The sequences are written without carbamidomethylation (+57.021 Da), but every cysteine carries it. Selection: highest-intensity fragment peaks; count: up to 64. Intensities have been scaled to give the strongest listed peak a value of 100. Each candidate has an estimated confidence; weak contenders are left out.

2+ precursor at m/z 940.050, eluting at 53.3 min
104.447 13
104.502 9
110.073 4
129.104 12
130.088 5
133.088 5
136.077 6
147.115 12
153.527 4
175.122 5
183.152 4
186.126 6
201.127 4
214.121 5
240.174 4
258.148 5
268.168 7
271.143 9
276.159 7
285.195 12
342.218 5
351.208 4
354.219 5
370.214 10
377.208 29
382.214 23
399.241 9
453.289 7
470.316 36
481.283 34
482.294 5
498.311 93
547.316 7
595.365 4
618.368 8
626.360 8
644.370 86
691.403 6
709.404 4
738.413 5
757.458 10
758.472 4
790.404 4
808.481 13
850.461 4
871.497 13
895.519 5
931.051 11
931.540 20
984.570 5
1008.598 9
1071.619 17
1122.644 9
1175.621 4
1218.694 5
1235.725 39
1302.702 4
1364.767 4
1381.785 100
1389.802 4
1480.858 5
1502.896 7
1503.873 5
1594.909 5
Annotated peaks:
147.115  y1 +K
276.159  y2 +E
377.208  y3 +T
547.316  y5 +GI
644.370  y6 +P
757.458  y7 +L
871.497  y8 +N
1071.619  y10 +SI
1381.785  y13 +PNV
691.403  y13++
1480.858  y14 +V
1594.909  y15 +N
186.126  b2 +KG
285.195  b3 +V
399.241  b4 +N
498.311  b5 +V
595.365  b6 +P
709.404  b7 +N
808.481  b8 +V
895.519  b9 +S
1008.598  b10 +I
1122.644  b11 +N
1235.725  b12 +L
618.368  b12++
1389.802  b14 +PG
1502.896  b15 +I
129.104  y1-H2O
130.088  y1-NH3
258.148  y2-H2O
626.360  y6-H2O
1364.767  y13-NH3
268.168  b3-NH3
382.214  b4-NH3
481.283  b5-NH3
1218.694  b12-NH3
470.316  a5
931.051  prec-H2O++
931.540  prec-NH3++
201.127  internal-SI
214.121  internal-VN
271.143  internal-GVN
370.214  internal-GVNV
Proposed sequence: KGVNVPNVSINLPGITEK
Certainty: 99%
Modified residues: none
Formula: C83H143N23O26
Monoisotopic mass: 1878.0575 Da
Precursor neutral mass: 1878.085 Da
Stretches of unproven order: K1-G2

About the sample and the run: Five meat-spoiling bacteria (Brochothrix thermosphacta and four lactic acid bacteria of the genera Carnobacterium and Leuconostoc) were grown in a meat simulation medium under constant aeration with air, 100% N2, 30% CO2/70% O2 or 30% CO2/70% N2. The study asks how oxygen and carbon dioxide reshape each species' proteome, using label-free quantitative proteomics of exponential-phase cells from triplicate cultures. Experimental condition: material: bacterial cells; medium: meat simulation medium; time: exponential growth phase. Protease used: trypsin. Mass spectrometer Q Exactive HF-X, fragmentation HCD.